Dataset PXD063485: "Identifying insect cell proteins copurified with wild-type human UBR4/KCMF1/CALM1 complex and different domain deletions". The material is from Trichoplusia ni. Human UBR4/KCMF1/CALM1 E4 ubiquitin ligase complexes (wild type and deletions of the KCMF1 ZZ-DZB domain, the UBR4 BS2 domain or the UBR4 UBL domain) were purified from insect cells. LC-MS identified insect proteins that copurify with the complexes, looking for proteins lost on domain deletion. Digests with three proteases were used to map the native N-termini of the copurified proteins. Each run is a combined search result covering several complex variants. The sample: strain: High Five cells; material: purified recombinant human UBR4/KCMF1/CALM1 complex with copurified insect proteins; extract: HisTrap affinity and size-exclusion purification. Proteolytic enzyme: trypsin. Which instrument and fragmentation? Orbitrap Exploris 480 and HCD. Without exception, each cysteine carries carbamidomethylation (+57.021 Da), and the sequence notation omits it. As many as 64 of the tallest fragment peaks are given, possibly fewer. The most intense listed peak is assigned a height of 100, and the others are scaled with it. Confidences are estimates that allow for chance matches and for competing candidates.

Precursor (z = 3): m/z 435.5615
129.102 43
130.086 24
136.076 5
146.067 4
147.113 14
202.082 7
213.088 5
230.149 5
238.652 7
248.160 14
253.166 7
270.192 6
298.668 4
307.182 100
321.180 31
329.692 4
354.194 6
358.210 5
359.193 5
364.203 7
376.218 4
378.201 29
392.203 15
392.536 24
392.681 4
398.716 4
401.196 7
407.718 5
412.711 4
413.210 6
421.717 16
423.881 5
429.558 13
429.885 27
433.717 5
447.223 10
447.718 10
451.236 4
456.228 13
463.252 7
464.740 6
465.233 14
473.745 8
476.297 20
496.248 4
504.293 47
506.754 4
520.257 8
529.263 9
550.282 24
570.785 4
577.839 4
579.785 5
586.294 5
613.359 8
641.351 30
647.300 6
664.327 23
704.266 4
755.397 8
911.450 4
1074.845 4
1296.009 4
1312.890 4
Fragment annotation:
* 129.102 = y1-H2O
* 130.086 = y1-NH3
* 136.076 = immonium Y
* 147.113 = y1
* 202.082 = int NS
* 230.149 = y2-H2O
* 248.160 = y2
* 253.166 = b2-NH3
* 270.192 = b2
* 321.180 = b5++
* 358.210 = y3-H2O
* 359.193 = y3-NH3
* 376.218 = y3
* 378.201 = b6++
* 392.681 = y7-NH3++
* 401.196 = y7++
* 412.711 = b7-H2O++
* 421.717 = b7++
* 429.558 = p-H2O+++
* 429.885 = p-NH3+++
* 456.228 = b8-H2O++
* 463.252 = y4
* 465.233 = b8++
* 476.297 = a4
* 504.293 = b4
* 520.257 = b9-H2O++
* 529.263 = b9++
* 550.282 = y5
* 570.785 = b10-H2O++
* 579.785 = b10++
* 613.359 = a5
* 641.351 = b5
* 647.300 = y6-NH3
* 664.327 = y6
* 755.397 = b6
* 911.450 = b8-H2O
Best candidate: LRAYHNSSQTK
P(correct): 99%
Modifications: none
Elemental formula: C55H89N19O18
Precursor error: -0.5 ppm
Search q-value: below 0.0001
Source protein: T-complex protein 1 subunit alpha (LOC113496858, A0A7E5VV65)
Location: 470-480
Taxon: Trichoplusia ni
Residues whose order the peaks leave open: L1-R2, A3-Y4